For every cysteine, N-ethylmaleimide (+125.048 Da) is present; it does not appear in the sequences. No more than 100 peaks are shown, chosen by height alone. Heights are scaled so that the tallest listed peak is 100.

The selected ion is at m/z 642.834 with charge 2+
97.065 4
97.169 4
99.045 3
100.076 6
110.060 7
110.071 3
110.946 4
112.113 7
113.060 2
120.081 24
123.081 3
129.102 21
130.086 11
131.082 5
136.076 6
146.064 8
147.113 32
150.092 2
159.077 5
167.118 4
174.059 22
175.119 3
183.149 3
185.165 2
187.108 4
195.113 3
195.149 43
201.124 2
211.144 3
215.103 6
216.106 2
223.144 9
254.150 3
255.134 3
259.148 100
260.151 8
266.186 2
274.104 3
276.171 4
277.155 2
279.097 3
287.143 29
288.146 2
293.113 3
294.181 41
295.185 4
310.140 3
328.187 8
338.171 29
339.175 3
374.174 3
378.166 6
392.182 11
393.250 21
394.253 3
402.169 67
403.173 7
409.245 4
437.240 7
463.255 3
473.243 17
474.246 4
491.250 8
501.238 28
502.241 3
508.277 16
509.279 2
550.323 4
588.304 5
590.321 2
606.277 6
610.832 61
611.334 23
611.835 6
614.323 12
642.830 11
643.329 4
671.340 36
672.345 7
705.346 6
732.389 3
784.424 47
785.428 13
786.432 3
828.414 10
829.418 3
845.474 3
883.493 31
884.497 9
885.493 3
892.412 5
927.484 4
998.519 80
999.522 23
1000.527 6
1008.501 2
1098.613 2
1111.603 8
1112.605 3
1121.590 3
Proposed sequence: [+42.0106]-MLDVLYDVFK
Confidence: 0.90
Could also be: nothing close
Theoretical neutral mass: 1283.6472 Da
Matched intensity: 71%
Neutral mass: 1283.653 Da
Order taken from the database: none
Peak labels:
120.081,imm(F)
129.102,y1-H2O
130.086,y1-NH3
136.076,imm(Y)
146.064,a1
147.113,y1
174.059,b1
187.108,internal-DV-CO
215.103,internal-DV
216.106,internal-DV isotope
259.148,a2
260.151,a2 isotope
276.171,y2-H2O
277.155,y2-NH3
279.097,internal-YD
287.143,b2
288.146,b2 isotope
294.181,y2
295.185,y2 isotope
328.187,internal-LDV
374.174,a3
378.166,internal-YDV
392.182,internal-LYD
393.250,y3
394.253,y3 isotope
402.169,b3
403.173,b3 isotope
473.243,a4
474.246,a4 isotope
491.250,y4-NH3
501.238,b4
502.241,b4 isotope
508.277,y4
509.279,y4 isotope
614.323,b5
642.830,precursor++
643.329,precursor++ isotope
671.340,y5
672.345,y5 isotope
784.424,y6
785.428,y6 isotope
786.432,y6 2nd isotope
883.493,y7
884.497,y7 isotope
885.493,y7 2nd isotope
892.412,b7
998.519,y8
999.522,y8 isotope
1000.527,y8 2nd isotope
1111.603,y9
1112.605,y9 isotope

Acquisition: Source species: Drosophila melanogaster. Experimental condition: strain: S2R+; material: cells; genotype: control knockdown (lacZ dsRNA). The digestion used trypsin. Run on Q Exactive Plus, fragmented with HCD.